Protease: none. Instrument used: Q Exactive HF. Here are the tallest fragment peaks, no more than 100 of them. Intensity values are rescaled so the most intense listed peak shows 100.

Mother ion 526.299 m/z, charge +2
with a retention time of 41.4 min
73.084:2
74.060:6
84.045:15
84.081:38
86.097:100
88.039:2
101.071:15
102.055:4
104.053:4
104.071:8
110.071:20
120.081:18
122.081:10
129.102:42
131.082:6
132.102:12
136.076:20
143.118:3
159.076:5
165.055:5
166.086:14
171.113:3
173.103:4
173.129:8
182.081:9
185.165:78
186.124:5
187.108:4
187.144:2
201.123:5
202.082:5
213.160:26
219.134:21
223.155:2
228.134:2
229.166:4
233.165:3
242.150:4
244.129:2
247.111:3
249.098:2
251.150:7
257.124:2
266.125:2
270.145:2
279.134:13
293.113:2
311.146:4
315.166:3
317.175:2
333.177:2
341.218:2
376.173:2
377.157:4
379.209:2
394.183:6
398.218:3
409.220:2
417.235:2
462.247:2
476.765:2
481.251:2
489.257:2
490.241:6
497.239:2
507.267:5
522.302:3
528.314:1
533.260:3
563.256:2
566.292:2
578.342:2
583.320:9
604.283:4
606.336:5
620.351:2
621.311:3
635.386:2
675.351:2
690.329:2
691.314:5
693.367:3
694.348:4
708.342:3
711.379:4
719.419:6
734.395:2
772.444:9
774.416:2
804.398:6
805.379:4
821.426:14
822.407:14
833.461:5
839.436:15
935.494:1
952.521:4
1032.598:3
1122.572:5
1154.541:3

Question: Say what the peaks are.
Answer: 84.045 -> immonium Q-NH3, 86.097 -> immonium L/I, 101.071 -> immonium Q, 110.071 -> immonium H, 132.102 -> y1, 185.165 -> a2, 201.123 -> y2-H2O, 202.082 -> internal NS, 213.160 -> b2, 219.134 -> y2, 223.155 -> internal HI-CO, 228.134 -> internal IN, 242.150 -> internal LQ, 251.150 -> internal HI, 257.124 -> internal QQ, 266.125 -> internal QH, 315.166 -> y3-H2O, 333.177 -> y3, 341.218 -> b3, 379.209 -> internal QHI, 394.183 -> internal QQH, 417.235 -> b7^2+, 476.765 -> y8^2+, 507.267 -> internal LQQH, 566.292 -> y5-NH3, 578.342 -> a5, 583.320 -> y5, 606.336 -> b5, 693.367 -> y6-H2O, 694.348 -> y6-NH3, 711.379 -> y6, 719.419 -> b6, 821.426 -> y7-H2O, 822.407 -> y7-NH3, 833.461 -> b7, 839.436 -> y7, 935.494 -> y8-NH3, 952.521 -> y8

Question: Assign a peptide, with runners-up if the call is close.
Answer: VLQQHINSL (high)

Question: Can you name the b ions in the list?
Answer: b2, b3, b5, b6 and b7.

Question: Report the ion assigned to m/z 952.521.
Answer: The m/z 952.521 peak is y8, meaning the last 8 residues (LQQHINSL), charge 1+.

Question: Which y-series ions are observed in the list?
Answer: y1, y2, y3, y5, y6, y7 and y8.